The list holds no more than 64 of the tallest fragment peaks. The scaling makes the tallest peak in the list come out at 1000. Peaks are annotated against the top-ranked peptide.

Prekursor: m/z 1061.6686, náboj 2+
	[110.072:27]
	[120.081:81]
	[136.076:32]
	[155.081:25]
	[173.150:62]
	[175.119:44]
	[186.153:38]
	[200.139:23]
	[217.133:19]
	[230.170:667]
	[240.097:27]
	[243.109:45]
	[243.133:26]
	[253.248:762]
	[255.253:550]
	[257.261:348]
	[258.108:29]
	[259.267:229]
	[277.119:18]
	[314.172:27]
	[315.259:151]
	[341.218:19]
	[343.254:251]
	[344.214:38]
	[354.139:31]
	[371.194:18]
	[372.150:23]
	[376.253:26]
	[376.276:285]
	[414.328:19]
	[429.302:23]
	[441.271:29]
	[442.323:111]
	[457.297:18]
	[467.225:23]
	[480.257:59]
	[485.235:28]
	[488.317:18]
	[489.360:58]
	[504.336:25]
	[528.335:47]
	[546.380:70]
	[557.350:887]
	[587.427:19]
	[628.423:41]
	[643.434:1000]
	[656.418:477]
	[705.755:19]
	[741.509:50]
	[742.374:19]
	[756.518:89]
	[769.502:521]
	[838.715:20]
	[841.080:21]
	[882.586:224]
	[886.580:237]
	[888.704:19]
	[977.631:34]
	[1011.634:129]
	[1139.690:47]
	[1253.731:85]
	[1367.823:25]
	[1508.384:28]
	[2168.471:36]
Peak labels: {"376.28": "y1", "489.36": "y2", "546.38": "y3", "643.43": "y4", "756.52": "y5", "343.25": "b1", "442.32": "b2", "557.35": "b3", "656.42": "b4", "769.50": "b5", "882.59": "b6", "1011.63": "b7", "1139.69": "b8", "1253.73": "b9", "315.26": "a1", "414.33": "a2", "628.42": "a4", "741.51": "a5", "155.08": "int. PG", "240.10": "int. EQ-H2O", "243.11": "int. QN", "243.13": "int. IE", "258.11": "int. EQ", "314.17": "int. VDV", "341.22": "int. NII", "354.14": "int. EQN-H2O", "371.19": "int. IEQ", "372.15": "int. EQN", "441.27": "int. DVLI", "485.24": "int. IEQN", "230.17": "intact tag"}
Candidates, best first:
#1 [TMT6plex]-IVDVLIEQNIIPGIK[TMT6plex] | 0.99
Chemical formula: C93[13C]8H174N20[15N]2O26
Calculated mass: 2121.3179 Da
Precursor error: +2.2 ppm
Intensity explained: 65%
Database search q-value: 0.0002

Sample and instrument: Species: Lathyrus oleraceus subsp. oleraceus. Sample conditions: material: seed protein isolate. Enzyme: trypsin. Spectra from Q Exactive.